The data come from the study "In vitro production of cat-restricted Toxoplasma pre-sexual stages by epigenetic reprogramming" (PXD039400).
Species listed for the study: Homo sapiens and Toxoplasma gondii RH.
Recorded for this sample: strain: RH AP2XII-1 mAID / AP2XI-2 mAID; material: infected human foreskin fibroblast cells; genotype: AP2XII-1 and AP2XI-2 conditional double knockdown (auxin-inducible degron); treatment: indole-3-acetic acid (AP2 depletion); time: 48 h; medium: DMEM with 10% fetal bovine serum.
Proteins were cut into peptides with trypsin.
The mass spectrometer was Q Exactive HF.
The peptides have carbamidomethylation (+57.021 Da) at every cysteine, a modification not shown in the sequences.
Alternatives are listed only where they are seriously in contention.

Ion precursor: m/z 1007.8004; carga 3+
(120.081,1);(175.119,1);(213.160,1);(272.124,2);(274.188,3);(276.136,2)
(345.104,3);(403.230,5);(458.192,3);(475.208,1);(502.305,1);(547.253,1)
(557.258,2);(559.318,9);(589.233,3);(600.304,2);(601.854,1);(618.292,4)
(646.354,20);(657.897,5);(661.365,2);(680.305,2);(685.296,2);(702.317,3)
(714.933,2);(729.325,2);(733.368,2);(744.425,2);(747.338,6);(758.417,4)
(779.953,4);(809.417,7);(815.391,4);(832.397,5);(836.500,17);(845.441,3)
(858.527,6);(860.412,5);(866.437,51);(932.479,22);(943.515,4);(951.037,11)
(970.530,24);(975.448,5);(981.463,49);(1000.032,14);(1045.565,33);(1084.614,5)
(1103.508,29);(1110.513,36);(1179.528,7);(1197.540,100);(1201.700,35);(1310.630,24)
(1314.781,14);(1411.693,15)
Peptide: DGVFQAELNEFLSCTLSEDGYSGVEVR, probability 99%
PTMs: only the fixed ones
Formula: C130H197N33O48S
Calculated mass: 3020.3709 Da
Error: +2.8 ppm
Explained intensity: 61%
Bonds covered: 19 of 26
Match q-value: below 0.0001
Residues the ladder does not order: D1-V3, F4-Q5, N9-E10, F11-C14
Ion assignments:
175.119: y1
274.188: y2
403.230: y3
502.305: y4
559.318: y5
646.354: y6
809.417: y7
866.437: y8
981.463: y9
1110.513: y10
1197.540: y11
1310.630: y12
1411.693: y13
272.124: b3
547.253: b5
618.292: b6
747.338: b7
860.412: b8
1103.508: b10
1179.528: y11-H2O
729.325: b7-H2O
276.136: internal-FQ
120.081: imm. F